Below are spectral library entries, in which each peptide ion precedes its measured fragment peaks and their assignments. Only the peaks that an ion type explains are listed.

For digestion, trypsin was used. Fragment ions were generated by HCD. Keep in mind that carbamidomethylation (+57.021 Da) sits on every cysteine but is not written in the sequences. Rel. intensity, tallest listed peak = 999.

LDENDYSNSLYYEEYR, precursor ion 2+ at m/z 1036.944
(175.119 | 160) <y1>
(201.124 | 139) <a2>
(226.083 | 60) <EN-H2O internal>
(229.119 | 223) <b2>
(230.076 | 46) <ND internal>
(244.094 | 59) <EN internal>
(245.078 | 103) <DE internal>
(338.183 | 307) <y2>
(341.109 | 140) <DEN-H2O internal>
(358.162 | 82) <b3>
(359.119 | 168) <DEN internal>
(393.141 | 57) <NDY internal>
(467.226 | 194) <y3>
(472.201 | 61) <b4>
(474.148 | 132) <DEND internal>
(569.216 | 48) <b5-H2O>
(570.207 | 73) <b5-NH3>
(587.229 | 162) <b5>
(596.272 | 285) <y4>
(750.305 | 52) <b6>
(759.333 | 577) <y5>
(922.392 | 669) <y6>
(1122.506 | 382) <y8>
(1219.528 | 53) <y9-NH3>
(1236.554 | 416) <y9>
(1306.568 | 151) <y10-NH3>
(1323.589 | 999) <y10>
(1486.660 | 449) <y11>
(1601.677 | 224) <y12>
(1698.691 | 46) <y13-NH3>
(1715.713 | 120) <y13>
Match confidence: very strong